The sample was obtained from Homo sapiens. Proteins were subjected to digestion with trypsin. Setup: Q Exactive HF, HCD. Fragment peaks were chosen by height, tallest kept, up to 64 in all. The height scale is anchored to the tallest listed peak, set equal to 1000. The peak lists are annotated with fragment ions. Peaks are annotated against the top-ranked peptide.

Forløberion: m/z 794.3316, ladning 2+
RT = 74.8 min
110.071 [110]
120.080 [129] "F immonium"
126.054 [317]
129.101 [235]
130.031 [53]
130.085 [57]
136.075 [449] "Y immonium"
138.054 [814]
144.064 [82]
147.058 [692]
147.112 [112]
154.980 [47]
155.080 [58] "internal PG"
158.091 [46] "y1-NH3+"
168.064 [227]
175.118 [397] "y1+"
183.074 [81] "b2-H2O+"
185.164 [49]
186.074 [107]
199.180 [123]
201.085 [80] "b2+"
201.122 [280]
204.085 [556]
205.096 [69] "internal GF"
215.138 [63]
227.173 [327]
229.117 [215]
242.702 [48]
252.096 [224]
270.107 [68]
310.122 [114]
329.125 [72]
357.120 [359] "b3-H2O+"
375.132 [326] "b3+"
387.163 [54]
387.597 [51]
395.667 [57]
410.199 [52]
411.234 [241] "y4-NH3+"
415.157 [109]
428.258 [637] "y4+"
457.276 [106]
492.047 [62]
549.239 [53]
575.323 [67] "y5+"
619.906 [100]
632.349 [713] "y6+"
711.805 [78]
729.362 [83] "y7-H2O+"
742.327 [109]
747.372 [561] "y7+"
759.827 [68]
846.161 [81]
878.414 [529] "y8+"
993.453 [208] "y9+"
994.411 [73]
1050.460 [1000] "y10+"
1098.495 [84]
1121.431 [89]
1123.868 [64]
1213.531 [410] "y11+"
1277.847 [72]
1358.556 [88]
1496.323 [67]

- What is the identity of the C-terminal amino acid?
  R, that is, arginine.

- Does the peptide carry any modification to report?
  Yes, as follows: propionamide on C3.

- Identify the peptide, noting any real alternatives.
  EAC[Propionamide]YGDMDGFPGVR
Estimated probability: 99%

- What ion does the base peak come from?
  m/z 1050.460: y10+, the last 10 residues (GDMDGFPGVR), charge 1+.